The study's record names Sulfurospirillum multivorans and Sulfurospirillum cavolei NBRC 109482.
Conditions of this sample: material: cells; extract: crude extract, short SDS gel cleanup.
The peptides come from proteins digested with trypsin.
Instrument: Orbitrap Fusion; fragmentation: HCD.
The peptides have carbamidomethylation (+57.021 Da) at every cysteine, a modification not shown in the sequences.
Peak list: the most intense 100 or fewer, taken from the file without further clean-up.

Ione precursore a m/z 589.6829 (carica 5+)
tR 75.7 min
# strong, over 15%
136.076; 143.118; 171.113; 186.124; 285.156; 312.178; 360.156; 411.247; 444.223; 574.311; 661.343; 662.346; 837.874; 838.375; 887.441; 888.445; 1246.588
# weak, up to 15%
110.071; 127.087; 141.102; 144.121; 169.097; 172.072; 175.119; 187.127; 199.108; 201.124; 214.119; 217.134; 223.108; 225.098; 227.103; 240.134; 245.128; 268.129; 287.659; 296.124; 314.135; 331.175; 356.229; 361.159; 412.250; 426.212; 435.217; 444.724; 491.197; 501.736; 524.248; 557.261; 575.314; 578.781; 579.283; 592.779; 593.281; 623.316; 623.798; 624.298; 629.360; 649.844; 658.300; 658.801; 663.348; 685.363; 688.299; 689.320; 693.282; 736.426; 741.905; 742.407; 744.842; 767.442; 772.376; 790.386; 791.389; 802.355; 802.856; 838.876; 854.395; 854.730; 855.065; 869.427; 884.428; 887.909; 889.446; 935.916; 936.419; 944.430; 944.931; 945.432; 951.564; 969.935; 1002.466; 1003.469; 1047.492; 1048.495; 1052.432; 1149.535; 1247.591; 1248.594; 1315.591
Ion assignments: a2 = 143.118, y5 = 661.343, int NV-CO = 186.124, y7 = 887.441, int PFD = 360.156, b2 = 171.113, y7²⁺ = 444.223, b3 = 285.156, y3 = 411.247, y10 = 1246.588, imm. Y = 136.076, y7 iso1 = 888.445, y4 = 574.311, y5 iso1 = 662.346, y2 = 312.178, y10²⁺ = 623.798, y1 = 175.119, int NV = 214.119, y6 = 790.386, y10 iso1 = 1247.591, y7²⁺ iso1 = 444.724, int PE = 227.103, y10²⁺ iso1 = 624.298, int PF-CO = 217.134, y8 = 1002.466, a2 iso1 = 144.121, y5²⁺ = 331.175, imm. H = 110.071, int MPFD = 491.197, int PE-CO = 199.108, y7 iso2 = 889.446, y6 iso1 = 791.389, int VFNY = 524.248, y4 iso1 = 575.314, int PFD iso1 = 361.159, y10 iso2 = 1248.594, y6-H2O = 772.376, y21³⁺ = 854.395, y8 iso1 = 1003.469, y21³⁺ iso1 = 854.730, y9 = 1149.535, int SH = 225.098, y11²⁺ = 689.320, int NV-CO iso1 = 187.127, b3-NH3 = 268.129, y3 iso1 = 412.250, y7-H2O = 869.427, int IS = 201.124, int PF = 245.128, int PES = 314.135, y5 iso2 = 663.348, y7-H2O²⁺ = 435.217, int PES-H2O = 296.124, y8²⁺ = 501.736, y4²⁺ = 287.659, y15²⁺ = 969.935, y21³⁺ iso2 = 855.065
ID: GLNVADISHVFNYHMPFDPESYVHR (confident)
Molecular formula: C134H190N36O38S | Calculated mass: 2943.3762 Da | Backbone bonds with an ion: 15 of 24 | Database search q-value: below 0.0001 | Source protein: RNA helicase (SMUL_2938, A0AA86APR5) | Residues: 314-338 | Protein's organism: Sulfurospirillum multivorans